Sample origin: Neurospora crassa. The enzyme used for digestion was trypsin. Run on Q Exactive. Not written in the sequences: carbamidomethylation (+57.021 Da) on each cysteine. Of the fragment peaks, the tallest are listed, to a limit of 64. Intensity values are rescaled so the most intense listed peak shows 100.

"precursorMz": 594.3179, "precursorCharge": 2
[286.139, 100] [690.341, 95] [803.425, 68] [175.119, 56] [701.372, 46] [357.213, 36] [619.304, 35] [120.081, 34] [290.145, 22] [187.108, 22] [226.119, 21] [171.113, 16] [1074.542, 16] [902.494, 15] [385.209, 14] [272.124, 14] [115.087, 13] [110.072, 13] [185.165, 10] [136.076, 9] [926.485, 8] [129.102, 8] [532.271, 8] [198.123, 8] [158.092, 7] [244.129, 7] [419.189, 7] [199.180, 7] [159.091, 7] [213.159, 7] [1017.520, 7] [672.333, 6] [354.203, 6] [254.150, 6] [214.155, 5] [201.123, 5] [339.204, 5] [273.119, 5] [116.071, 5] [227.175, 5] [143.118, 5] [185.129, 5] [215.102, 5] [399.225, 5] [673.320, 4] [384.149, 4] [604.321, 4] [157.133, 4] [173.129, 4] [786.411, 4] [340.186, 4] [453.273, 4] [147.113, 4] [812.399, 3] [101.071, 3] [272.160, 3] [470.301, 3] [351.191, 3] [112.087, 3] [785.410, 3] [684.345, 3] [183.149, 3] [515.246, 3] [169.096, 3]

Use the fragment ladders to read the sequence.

Precursor: m/z 594.3179; charge: 2+; neutral mass: 1186.621 Da.

y series (read from the C-terminus; start 19.018, water plus a proton):
y1 175.119: +156.101 = R
y2 290.145: +115.026 = D
y3 419.189: +129.044 = E
y4 532.271: +113.082 = L/I
y5 619.304: +87.033 = S
y6 690.341: +71.037 = A
y7 803.425: +113.084 = L/I
y8 902.494: +99.069 = V
y9 1017.520: +115.026 = D
y10 1074.542: +57.022 = G
The gap from the last y ion to the whole peptide (MH+) is 113.09, which corresponds to L/I

b-ion series, N-terminus onward, starting at 1.007 (a proton):
b2 171.113: +170.106 = a gap that could be A + V, or G + L/I
b3 286.139: +115.026 = D
b4 385.209: +99.070 = V

The peptide assignment is LGDVIASLEDR, for which the calculated mass is 1186.619 Da. The mass differences alone cannot distinguish L from I.

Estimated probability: 99%
Assigned peaks: 112.087 -> imm(R-NH3); 143.118 -> a2; 157.133 -> int. IA-CO; 158.092 -> y1-NH3; 171.113 -> b2; 173.129 -> int. SL-CO; 175.119 -> y1; 185.129 -> int. IA; 185.165 -> int. VI-CO; 187.108 -> int. DV-CO; 201.123 -> int. SL; 213.159 -> int. VI; 215.102 -> int. DV; 254.150 -> int. IAS-H2O; 272.124 -> int. GDV; 272.160 -> int. IAS; 273.119 -> y2-NH3; 286.139 -> b3; 290.145 -> y2; 357.213 -> a4; 385.209 -> b4; 399.225 -> int. DVIA; 419.189 -> y3; 515.246 -> y4-NH3; 532.271 -> y4; 619.304 -> y5; 672.333 -> y6-H2O; 673.320 -> y6-NH3; 690.341 -> y6; 785.410 -> y7-H2O; 803.425 -> y7; 902.494 -> y8; 1017.520 -> y9; 1074.542 -> y10